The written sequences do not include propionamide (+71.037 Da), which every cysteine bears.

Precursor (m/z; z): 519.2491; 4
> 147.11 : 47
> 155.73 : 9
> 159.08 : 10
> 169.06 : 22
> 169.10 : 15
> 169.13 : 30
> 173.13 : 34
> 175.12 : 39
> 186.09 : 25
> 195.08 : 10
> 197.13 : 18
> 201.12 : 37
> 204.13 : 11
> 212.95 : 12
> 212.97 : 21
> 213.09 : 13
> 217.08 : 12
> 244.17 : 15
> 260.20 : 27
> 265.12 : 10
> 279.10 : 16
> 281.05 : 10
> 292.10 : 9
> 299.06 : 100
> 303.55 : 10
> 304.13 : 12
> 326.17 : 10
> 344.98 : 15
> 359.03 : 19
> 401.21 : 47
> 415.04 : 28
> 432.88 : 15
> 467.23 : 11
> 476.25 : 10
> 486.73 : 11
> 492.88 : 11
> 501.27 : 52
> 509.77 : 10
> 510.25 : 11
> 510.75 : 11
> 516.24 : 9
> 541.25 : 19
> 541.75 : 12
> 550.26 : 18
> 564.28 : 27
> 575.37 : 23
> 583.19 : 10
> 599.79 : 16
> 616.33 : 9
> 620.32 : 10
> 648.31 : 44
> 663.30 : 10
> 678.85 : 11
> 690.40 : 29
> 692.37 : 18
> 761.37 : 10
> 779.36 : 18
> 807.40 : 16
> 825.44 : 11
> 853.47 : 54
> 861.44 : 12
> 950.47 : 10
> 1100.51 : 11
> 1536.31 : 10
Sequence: KTDGVYDPVEYDKYPER
Match confidence: near certain
Other possibilities: none
Mods: none
Intensity explained: 27%
Bonds covered: 9 of 16
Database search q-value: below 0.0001
Protein match: Alpha-aminoadipic semialdehyde synthase, mitochondrial (AASS, A8E657)
Organism: Bos taurus
Neutral mass: 2072.967 Da
Order taken from the database: K1-V5, Y6-D7, E10-Y11, P15-E16
Marked peaks:
> 147.11 : 47 (none)
> 155.73 : 9 (none)
> 159.08 : 10 (none)
> 169.06 : 22 (none)
> 169.10 : 15 (none)
> 169.13 : 30 (none)
> 173.13 : 34 (none)
> 175.12 : 39 (y1)
> 186.09 : 25 (none)
> 195.08 : 10 (none)
> 197.13 : 18 (none)
> 201.12 : 37 (none)
> 204.13 : 11 (none)
> 212.95 : 12 (none)
> 212.97 : 21 (none)
> 213.09 : 13 (none)
> 217.08 : 12 (none)
> 244.17 : 15 (none)
> 260.20 : 27 (none)
> 265.12 : 10 (none)
> 279.10 : 16 (none)
> 281.05 : 10 (none)
> 292.10 : 9 (none)
> 299.06 : 100 (none)
> 303.55 : 10 (none)
> 304.13 : 12 (none)
> 326.17 : 10 (internal-PVE)
> 344.98 : 15 (none)
> 359.03 : 19 (none)
> 401.21 : 47 (y3)
> 415.04 : 28 (none)
> 432.88 : 15 (none)
> 467.23 : 11 (none)
> 476.25 : 10 (none)
> 486.73 : 11 (none)
> 492.88 : 11 (none)
> 501.27 : 52 (b5)
> 509.77 : 10 (none)
> 510.25 : 11 (none)
> 510.75 : 11 (none)
> 516.24 : 9 (none)
> 541.25 : 19 (y8-18(2+))
> 541.75 : 12 (y8-17(2+))
> 550.26 : 18 (y8(2+))
> 564.28 : 27 (y4)
> 575.37 : 23 (none)
> 583.19 : 10 (none)
> 599.79 : 16 (y9(2+))
> 616.33 : 9 (none)
> 620.32 : 10 (none)
> 648.31 : 44 (y10(2+))
> 663.30 : 10 (none)
> 678.85 : 11 (none)
> 690.40 : 29 (none)
> 692.37 : 18 (y5)
> 761.37 : 10 (none)
> 779.36 : 18 (b7)
> 807.40 : 16 (y6)
> 825.44 : 11 (none)
> 853.47 : 54 (none)
> 861.44 : 12 (none)
> 950.47 : 10 (none)
> 1100.51 : 11 (none)
> 1536.31 : 10 (none)

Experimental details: Organism: Bos taurus. Conditions of this sample: strain: German Holstein; material: kidney cortex and medulla; medium: total mixed ration, 15% crude protein. Enzyme used for proteolysis: trypsin. Spectra from Q Exactive HF.